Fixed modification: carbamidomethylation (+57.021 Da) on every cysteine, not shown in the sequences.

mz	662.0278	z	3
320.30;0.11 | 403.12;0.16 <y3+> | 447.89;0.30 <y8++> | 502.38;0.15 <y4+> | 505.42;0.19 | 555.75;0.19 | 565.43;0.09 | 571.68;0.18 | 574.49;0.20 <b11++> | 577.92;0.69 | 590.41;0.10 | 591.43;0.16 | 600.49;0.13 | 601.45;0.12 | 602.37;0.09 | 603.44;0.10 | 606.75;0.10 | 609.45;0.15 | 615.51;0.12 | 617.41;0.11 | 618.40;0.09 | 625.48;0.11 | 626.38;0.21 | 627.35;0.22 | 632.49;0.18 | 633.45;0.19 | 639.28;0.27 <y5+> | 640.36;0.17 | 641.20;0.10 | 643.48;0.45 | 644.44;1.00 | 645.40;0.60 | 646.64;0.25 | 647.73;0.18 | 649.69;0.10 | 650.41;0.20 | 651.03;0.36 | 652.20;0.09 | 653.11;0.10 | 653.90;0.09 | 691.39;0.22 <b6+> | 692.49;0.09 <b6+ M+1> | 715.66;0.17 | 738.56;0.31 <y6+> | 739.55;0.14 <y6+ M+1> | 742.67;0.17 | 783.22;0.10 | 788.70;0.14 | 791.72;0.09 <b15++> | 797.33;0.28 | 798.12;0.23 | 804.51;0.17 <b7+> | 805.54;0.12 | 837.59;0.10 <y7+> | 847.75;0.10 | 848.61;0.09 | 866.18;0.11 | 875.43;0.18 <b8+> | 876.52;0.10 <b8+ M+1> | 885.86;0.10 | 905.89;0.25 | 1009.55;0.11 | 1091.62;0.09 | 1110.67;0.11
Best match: (fo)-IIHGNQIATNGVVHVIDR
Confidence in the match: 0.75
Lower-ranked matches: anything else [0.25]

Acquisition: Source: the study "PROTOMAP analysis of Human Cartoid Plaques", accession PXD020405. Sample origin: Homo sapiens. The study compares the proteome of ruptured (ulcerated) regions of human carotid atherosclerotic plaques with stable plaque tissue from the same specimens, using the PROTOMAP approach. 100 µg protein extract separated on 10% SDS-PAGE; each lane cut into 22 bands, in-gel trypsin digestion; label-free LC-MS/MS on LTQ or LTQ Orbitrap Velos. Sample conditions: material: carotid atherosclerotic plaque tissue; clinical group: carotid atherosclerosis; method: SDS-PAGE in-gel tryptic digest, label-free LC-MS/MS; fraction: gel band 8. Protease used: trypsin. Fragmentation = CID. MS2 resolution: low (0.5 m/z tolerance).